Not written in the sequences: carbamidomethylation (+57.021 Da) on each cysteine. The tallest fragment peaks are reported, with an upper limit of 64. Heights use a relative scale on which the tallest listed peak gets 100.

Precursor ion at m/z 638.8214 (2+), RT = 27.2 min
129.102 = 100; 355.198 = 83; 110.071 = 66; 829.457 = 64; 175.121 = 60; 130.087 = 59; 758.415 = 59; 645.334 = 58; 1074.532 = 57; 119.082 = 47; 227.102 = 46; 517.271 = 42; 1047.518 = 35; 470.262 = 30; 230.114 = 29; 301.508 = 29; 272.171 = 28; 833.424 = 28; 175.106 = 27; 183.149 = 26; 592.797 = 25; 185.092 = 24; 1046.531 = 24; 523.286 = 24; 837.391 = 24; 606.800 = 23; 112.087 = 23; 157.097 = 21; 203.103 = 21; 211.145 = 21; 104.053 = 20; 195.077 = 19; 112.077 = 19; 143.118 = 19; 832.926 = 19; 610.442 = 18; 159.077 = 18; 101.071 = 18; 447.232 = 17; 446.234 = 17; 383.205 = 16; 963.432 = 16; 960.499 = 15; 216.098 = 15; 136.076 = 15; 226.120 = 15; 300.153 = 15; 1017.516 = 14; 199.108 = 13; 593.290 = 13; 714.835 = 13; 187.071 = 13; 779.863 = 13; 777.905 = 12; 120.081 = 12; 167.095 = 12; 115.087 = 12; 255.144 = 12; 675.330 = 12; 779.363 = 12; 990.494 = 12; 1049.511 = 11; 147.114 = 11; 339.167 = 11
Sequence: TTGGMALQASSPR [99%]
Modified residues: none
Elemental formula: C51H89N17O19S
Monoisotopic mass: 1275.6241 Da
Precursor error: +3.2 ppm
Matched intensity: 34%
Bonds covered: 10 of 12
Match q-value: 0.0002
Protein: Cobyrinic acid a,c-diamide synthase (OGH68_07650, A0ABY6I301)
Protein's organism: Streptomyces peucetius
Precursor neutral mass: 1275.628 Da
Order taken from the database: none
What each peak is:
129.102 = 100 = ?; 355.198 = 83 = ?; 110.071 = 66 = ?; 829.457 = 64 = y8; 175.121 = 60 = y1; 130.087 = 59 = ?; 758.415 = 59 = y7; 645.334 = 58 = y6; 1074.532 = 57 = y11; 119.082 = 47 = ?; 227.102 = 46 = ?; 517.271 = 42 = y5; 1047.518 = 35 = ?; 470.262 = 30 = ?; 230.114 = 29 = ?; 301.508 = 29 = ?; 272.171 = 28 = y2; 833.424 = 28 = ?; 175.106 = 27 = a2; 183.149 = 26 = ?; 592.797 = 25 = ?; 185.092 = 24 = b2-H2O; 1046.531 = 24 = ?; 523.286 = 24 = ?; 837.391 = 24 = ?; 606.800 = 23 = ?; 112.087 = 23 = imm. R-NH3; 157.097 = 21 = ?; 203.103 = 21 = b2; 211.145 = 21 = ?; 104.053 = 20 = imm. M; 195.077 = 19 = ?; 112.077 = 19 = ?; 143.118 = 19 = ?; 832.926 = 19 = ?; 610.442 = 18 = ?; 159.077 = 18 = ?; 101.071 = 18 = imm. Q; 447.232 = 17 = ?; 446.234 = 17 = y4; 383.205 = 16 = ?; 963.432 = 16 = ?; 960.499 = 15 = y9; 216.098 = 15 = int TGG; 136.076 = 15 = ?; 226.120 = 15 = ?; 300.153 = 15 = ?; 1017.516 = 14 = y10; 199.108 = 13 = ?; 593.290 = 13 = ?; 714.835 = 13 = ?; 187.071 = 13 = ?; 779.863 = 13 = ?; 777.905 = 12 = ?; 120.081 = 12 = ?; 167.095 = 12 = ?; 115.087 = 12 = ?; 255.144 = 12 = y2-NH3; 675.330 = 12 = ?; 779.363 = 12 = ?; 990.494 = 12 = ?; 1049.511 = 11 = ?; 147.114 = 11 = ?; 339.167 = 11 = ?

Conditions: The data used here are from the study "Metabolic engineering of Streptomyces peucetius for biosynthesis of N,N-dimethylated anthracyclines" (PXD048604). The sample analysed here came from Streptomyces peucetius subsp. caesius. Protease used: trypsin. These are HCD spectra acquired on Q Exactive HF.